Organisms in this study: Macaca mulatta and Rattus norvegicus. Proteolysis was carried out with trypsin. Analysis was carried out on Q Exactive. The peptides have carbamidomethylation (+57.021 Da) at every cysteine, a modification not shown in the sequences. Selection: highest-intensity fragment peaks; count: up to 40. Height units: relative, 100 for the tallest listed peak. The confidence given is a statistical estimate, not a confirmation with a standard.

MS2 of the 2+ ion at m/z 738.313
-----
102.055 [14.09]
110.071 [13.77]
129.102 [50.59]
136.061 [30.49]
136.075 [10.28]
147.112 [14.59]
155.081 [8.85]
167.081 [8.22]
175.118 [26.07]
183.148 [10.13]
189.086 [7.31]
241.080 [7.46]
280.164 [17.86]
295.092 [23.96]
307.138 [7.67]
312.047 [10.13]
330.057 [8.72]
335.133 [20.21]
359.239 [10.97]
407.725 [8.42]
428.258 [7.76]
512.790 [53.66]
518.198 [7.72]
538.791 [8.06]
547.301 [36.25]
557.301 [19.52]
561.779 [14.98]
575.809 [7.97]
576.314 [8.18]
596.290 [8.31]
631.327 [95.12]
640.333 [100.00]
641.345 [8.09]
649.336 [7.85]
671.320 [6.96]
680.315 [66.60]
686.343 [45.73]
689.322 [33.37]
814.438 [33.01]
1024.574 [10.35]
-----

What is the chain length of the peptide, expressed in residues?
It has 12 residues.

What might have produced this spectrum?
EGS[Phospho]PLKEES[Phospho]LAR (99%)

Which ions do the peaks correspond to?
[(102.055, "a1"), (175.118, "y1"), (359.239, "y3"), (407.725, "y7-H3PO4++"), (428.258, "y4-H3PO4"), (512.790, "y9-H3PO4++"), (557.301, "y5-H3PO4"), (561.779, "y9++"), (596.290, "y10-H3PO4++"), (686.343, "y6-H3PO4"), (689.322, "precursor-H3PO4++"), (814.438, "y7-H3PO4"), (1024.574, "y9-H3PO4")]

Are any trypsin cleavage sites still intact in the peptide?
The peptide has 1, after K6.

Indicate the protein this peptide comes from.
Ermin (Ermn, Q5RJL0, Rattus norvegicus), residues 210 to 221.

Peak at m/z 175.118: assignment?
At m/z 175.118: y1, corresponding to the last residue (R), charge 1+.

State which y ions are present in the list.
y1, y3 and y9.